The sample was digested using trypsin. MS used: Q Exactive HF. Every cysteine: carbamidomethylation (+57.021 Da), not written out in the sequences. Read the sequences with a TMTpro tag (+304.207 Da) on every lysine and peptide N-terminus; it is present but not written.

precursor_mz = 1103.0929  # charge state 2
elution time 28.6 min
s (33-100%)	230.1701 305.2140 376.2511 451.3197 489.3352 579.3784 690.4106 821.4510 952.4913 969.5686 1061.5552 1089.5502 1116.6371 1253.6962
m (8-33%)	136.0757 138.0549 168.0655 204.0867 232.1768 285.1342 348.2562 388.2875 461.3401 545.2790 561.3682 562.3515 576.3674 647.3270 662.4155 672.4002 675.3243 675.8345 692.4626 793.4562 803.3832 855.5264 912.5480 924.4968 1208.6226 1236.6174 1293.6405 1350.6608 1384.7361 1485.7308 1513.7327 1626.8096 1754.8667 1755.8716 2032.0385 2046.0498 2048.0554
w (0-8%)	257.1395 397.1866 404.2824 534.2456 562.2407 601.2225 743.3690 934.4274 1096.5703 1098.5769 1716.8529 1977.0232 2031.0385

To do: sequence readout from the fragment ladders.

The precursor appears at m/z 1103.0929 with charge 2+; its neutral mass is 2204.171 Da.

y ions: C-terminus first, starting mass water plus a proton (19.018):
y1 451.3197: +432.3019 = K(+304.21)
y2 579.3784: +128.0587 = Q
y3 692.4626: +113.0842 = L/I
y4 855.5264: +163.0638 = Y
y5 912.5480: +57.0216 = G
y6 969.5686: +57.0206 = G
y7 1116.6371: +147.0685 = F
y8 1253.6962: +137.0591 = H
y9 1384.7361: +131.0399 = M
y? 1716.8529: +332.1168 = an open gap
Whole peptide (MH+) minus the last y ion: 488.33 = possibly A + L/I, after taking off the terminal +304.21

From the N-terminus, the b series, with one proton (1.007) as its origin:
b1 376.2511: +375.2438 = A with the terminal +304.21
b2 489.3352: +113.0841 = L/I
b3 576.3674: +87.0322 = S
b4 690.4106: +114.0432 = N
b5 821.4510: +131.0404 = M
b6 952.4913: +131.0403 = M
b7 1089.5502: +137.0589 = H
b8 1236.6174: +147.0672 = F
b9 1293.6405: +57.0231 = G
b10 1350.6608: +57.0203 = G
b11 1513.7327: +163.0719 = Y
b12 1626.8096: +113.0769 = L/I
b13 1754.8667: +128.0571 = Q
Whole peptide (MH+, less water) minus the last b ion: 432.30 = K(+304.21)

ALSNMMHFGGYIQK, calculated mass 2204.173 Da, is the peptide that was matched. Telling L from I takes more than these masses.

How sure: 99%
Labelled peaks:
136.0757 immonium Y
257.1395 internal HF-CO
285.1342 internal HF
305.2140 tag ion
348.2562 a(1)
376.2511 b(1)
451.3197 y(1)
461.3401 a(2)
489.3352 b(2)
545.2790 b(7)++
561.3682 y(2)-H2O
562.3515 y(2)-NH3
576.3674 b(3)
579.3784 y(2)
647.3270 b(9)++
662.4155 a(4)
672.4002 b(4)-H2O
675.8345 b(10)++
690.4106 b(4)
692.4626 y(3)
793.4562 a(5)
821.4510 b(5)
855.5264 y(4)
912.5480 y(5)
924.4968 a(6)
952.4913 b(6)
969.5686 y(6)
1061.5552 a(7)
1089.5502 b(7)
1116.6371 y(7)
1208.6226 a(8)
1236.6174 b(8)
1253.6962 y(8)
1293.6405 b(9)
1350.6608 b(10)
1384.7361 y(9)
1485.7308 a(11)
1513.7327 b(11)
1626.8096 b(12)
1716.8529 y(12)
1754.8667 b(13)
1755.8716 b(13) M+1